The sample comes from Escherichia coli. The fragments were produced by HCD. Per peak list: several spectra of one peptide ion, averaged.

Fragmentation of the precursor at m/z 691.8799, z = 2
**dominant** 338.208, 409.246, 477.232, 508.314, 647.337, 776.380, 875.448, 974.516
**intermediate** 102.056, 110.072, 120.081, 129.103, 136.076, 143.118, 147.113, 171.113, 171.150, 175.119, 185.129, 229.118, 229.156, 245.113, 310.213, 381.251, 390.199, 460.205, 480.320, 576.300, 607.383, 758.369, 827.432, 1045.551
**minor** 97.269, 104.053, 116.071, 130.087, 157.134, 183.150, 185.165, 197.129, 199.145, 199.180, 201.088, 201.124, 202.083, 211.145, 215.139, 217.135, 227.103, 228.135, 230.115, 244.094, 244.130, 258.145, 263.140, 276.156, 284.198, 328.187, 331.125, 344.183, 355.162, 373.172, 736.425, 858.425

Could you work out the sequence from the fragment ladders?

Taking the precursor at m/z 691.8799 with its charge of 2+, we get a neutral mass of 1381.745 Da.

y series (read from the C-terminus; start 19.018, water plus a proton):
y1 147.113: +128.095 = K
y2 276.156: +129.043 = E
y3 390.199: +114.043 = N
y4 477.232: +87.033 = S
y5 576.300: +99.068 = V
y6 647.337: +71.037 = A
y7 776.380: +129.043 = E
y8 875.448: +99.068 = V
y9 974.516: +99.068 = V
y10 1045.551: +71.035 = A
Gap from the last y ion to MH+: 337.20 = a stretch that the mass alone does not identify

b series from the N-terminal end, starting value H+ (1.007):
b 338.208: +337.201 = a stretch that the mass alone does not identify
b 409.246: +71.038 = A
b 508.314: +99.068 = V
b 607.383: +99.069 = V
b 736.425: +129.042 = E

The steps fix [337.201 Da]AVVEAVSNEK, where a mass stands for residues that they leave open.

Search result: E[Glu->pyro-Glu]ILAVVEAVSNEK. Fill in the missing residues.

337.201 Da is E[Glu->pyro-Glu]IL, whose residues add up to 337.200.
Whole peptide: calculated 1381.745 Da, measured 1381.745.

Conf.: 0.99
Interpreted peaks: 102.056 (imm E), 129.103 (y1-H2O), 130.087 (y1-NH3), 143.118 (int. AV-CO), 147.113 (y1), 157.134 (int. LA-CO), 171.113 (int. AV), 171.150 (int. VV-CO), 185.129 (int. LA), 197.129 (a2), 199.145 (int. VV), 201.088 (int. EA), 201.124 (int. VE-CO), 202.083 (int. SN), 229.118 (int. VE), 244.094 (int. NE), 258.145 (y2-H2O), 276.156 (y2), 284.198 (int. LAV), 310.213 (a3), 328.187 (int. VVE), 331.125 (int. SNE), 338.208 (b3), 373.172 (y3-NH3), 381.251 (a4), 390.199 (y3), 409.246 (b4), 460.205 (y4-NH3), 477.232 (y4), 480.320 (a5), 508.314 (b5), 576.300 (y5), 607.383 (b6), 647.337 (y6), 736.425 (b7), 758.369 (y7-H2O), 776.380 (y7), 858.425 (y8-NH3), 875.448 (y8), 974.516 (y9), 1045.551 (y10)